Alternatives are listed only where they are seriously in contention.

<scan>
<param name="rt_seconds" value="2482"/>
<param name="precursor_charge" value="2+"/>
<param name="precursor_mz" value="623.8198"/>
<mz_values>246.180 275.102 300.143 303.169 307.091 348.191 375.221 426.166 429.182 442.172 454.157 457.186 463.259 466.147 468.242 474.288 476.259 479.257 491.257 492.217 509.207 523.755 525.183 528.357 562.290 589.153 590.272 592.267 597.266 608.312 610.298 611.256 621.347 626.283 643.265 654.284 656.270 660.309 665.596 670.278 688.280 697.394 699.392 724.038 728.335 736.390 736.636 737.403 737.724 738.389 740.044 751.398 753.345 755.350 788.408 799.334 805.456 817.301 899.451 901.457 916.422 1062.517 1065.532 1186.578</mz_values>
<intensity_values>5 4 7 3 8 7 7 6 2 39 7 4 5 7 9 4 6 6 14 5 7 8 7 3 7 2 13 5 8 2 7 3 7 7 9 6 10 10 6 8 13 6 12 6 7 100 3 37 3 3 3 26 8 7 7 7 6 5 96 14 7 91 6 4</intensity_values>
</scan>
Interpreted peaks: y2 = 246.180, y3 = 375.221, y4 = 474.288, y6 = 736.390, y7 = 899.451, y8 = 1062.517, b3 = 348.191, b5 = 626.283, b6-18 = 755.350, int YDF = 426.166
Match: ALYYDFVEVK
Est. probability: 0.99
Modifications: none; Chemical formula: C61H87N11O17; Calculated monoisotopic mass: 1245.6281 Da; Error: -2.5 ppm; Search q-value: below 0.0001; Species: Flavobacterium johnsoniae; Precursor neutral mass: 1245.625 Da

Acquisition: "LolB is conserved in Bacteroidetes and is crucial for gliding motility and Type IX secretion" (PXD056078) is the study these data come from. Species sampled: Flavobacterium johnsoniae. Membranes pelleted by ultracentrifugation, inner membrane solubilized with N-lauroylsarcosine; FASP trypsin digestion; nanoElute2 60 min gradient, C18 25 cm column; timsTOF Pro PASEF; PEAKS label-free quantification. Proteolysis was carried out with trypsin. MS/MS acquired on timsTOF Pro.